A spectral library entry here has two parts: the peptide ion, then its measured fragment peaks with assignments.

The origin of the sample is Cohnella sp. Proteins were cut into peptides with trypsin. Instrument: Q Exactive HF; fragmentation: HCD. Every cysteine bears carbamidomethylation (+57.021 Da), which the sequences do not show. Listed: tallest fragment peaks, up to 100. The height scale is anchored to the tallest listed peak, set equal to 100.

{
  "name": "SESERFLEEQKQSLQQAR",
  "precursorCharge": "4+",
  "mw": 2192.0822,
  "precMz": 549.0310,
  "masses": [101.071, 102.055, 110.072, 120.081, 126.055, 129.103, 130.087, 131.118, 134.994, 136.076, 143.118, 147.113, 154.050, 157.134, 171.077, 171.113, 173.129, 175.120, 178.054, 185.165, 189.087, 191.119, 197.130, 199.072, 201.087, 201.124, 210.026, 213.088, 213.160, 215.140, 217.082, 217.154, 225.125, 229.084, 240.135, 242.151, 246.156, 251.150, 300.157, 303.495, 374.214, 406.722, 411.213, 428.247, 442.746, 452.230, 479.778, 502.275, 523.266, 528.960, 531.275, 534.798, 535.294, 539.780, 543.274, 543.806, 591.316, 594.304, 599.324, 615.356, 629.318, 633.334, 638.325, 648.336, 653.668, 654.005, 657.396, 659.677, 663.840, 664.343, 672.408, 672.844, 681.838, 684.348, 696.686, 701.837, 702.393, 702.694, 703.379, 709.324, 728.435, 736.331, 737.356, 738.374, 754.357, 755.360, 762.382, 799.467, 830.450, 846.407, 855.490, 856.402, 868.442, 884.486, 891.419, 898.531, 927.435, 958.546, 998.470, 1019.487],
  "heights": [22, 16, 11, 24, 16, 51, 11, 7, 12, 25, 21, 22, 20, 8, 24, 44, 10, 30, 16, 25, 94, 7, 8, 7, 24, 9, 9, 8, 15, 7, 48, 8, 11, 11, 7, 27, 9, 7, 11, 7, 22, 7, 8, 34, 85, 8, 10, 38, 10, 7, 11, 7, 9, 24, 7, 8, 8, 14, 7, 11, 9, 10, 16, 9, 12, 35, 14, 100, 9, 10, 7, 11, 8, 9, 7, 7, 37, 11, 22, 23, 19, 9, 9, 9, 12, 15, 17, 20, 30, 9, 27, 13, 13, 29, 15, 10, 22, 8, 10, 16],
  "annotation": ["immonium Q", "immonium E", "", "immonium F", "", "", "", "", "", "", "", "", "", "", "", "", "", "y1", "", "", "a2", "", "", "b2-H2O", "", "", "", "", "", "", "b2", "", "", "", "", "", "y2", "", "", "", "y3", "y7-H2O(2+)", "", "", "", "", "y8(2+)", "y4", "", "", "", "y9-H2O(2+)", "y9-NH3(2+)", "", "", "y9(2+)", "", "", "y10-H2O(2+)", "y5", "", "", "", "", "", "", "", "y16(3+)", "y11-H2O(2+)", "y11-NH3(2+)", "", "y11(2+)", "", "", "", "", "y6", "y17(3+)", "", "", "", "b6", "b12-H2O(2+)", "", "", "", "", "", "y7", "b14(2+)", "", "", "", "", "", "", "", "y8", "", ""]
}
Certainty: very high, 99%

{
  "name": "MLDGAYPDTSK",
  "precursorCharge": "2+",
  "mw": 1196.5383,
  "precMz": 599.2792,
  "masses": [101.071, 102.056, 104.053, 110.072, 112.076, 115.087, 120.081, 127.087, 129.103, 130.087, 136.076, 139.087, 143.083, 143.118, 145.098, 147.113, 155.082, 157.097, 159.077, 169.098, 171.114, 172.116, 173.093, 175.120, 178.054, 187.145, 197.128, 199.108, 201.124, 210.026, 216.605, 217.113, 217.137, 218.145, 225.123, 226.120, 229.119, 234.146, 240.136, 244.094, 244.131, 244.167, 245.133, 246.182, 250.119, 268.130, 268.166, 272.173, 303.529, 314.136, 335.193, 338.145, 360.159, 379.712, 399.203, 407.157, 446.258, 489.794, 498.799, 504.246, 513.256, 513.767, 522.293, 529.265, 547.274, 581.321, 582.285, 589.816, 590.305, 590.794, 591.288, 664.367, 673.421, 696.347, 710.336, 725.391, 738.371, 753.345, 767.885, 768.376, 772.488, 781.372, 797.392, 838.395, 859.522, 860.420, 867.414, 912.426, 913.415, 927.445, 931.477, 935.409, 953.423, 957.465, 986.500, 1007.474, 1025.486, 1042.508, 1059.525, 1066.514],
  "heights": [6, 6, 33, 12, 20, 3, 6, 3, 24, 9, 14, 5, 3, 3, 42, 21, 3, 4, 4, 4, 4, 22, 55, 10, 8, 5, 4, 3, 7, 8, 6, 3, 100, 6, 3, 4, 5, 4, 4, 7, 11, 3, 21, 4, 5, 6, 5, 3, 9, 4, 10, 3, 6, 3, 3, 3, 3, 3, 12, 4, 4, 5, 6, 3, 54, 5, 3, 6, 10, 7, 9, 5, 4, 8, 18, 3, 10, 4, 3, 3, 3, 5, 6, 20, 8, 4, 9, 9, 3, 4, 13, 4, 57, 5, 4, 4, 30, 3, 5, 9],
  "annotation": ["", "", "immonium M", "", "", "", "", "", "y1-H2O", "y1-NH3", "immonium Y", "", "", "", "", "y1", "", "", "", "", "", "", "", "", "", "", "", "", "", "", "", "", "a2", "", "", "", "", "y2", "", "internal-DGA", "", "", "b2", "", "", "", "", "", "", "internal-PDT", "y3", "", "b3", "", "", "internal-DGAY", "", "", "", "", "", "", "", "y5-H2O", "y5", "", "", "", "", "", "", "", "", "", "y6", "", "", "", "", "", "", "y7", "", "y8", "", "", "", "", "", "", "", "y9-H2O", "y9", "", "", "", "", "", "", "y10"]
}
Certainty: very high, 99%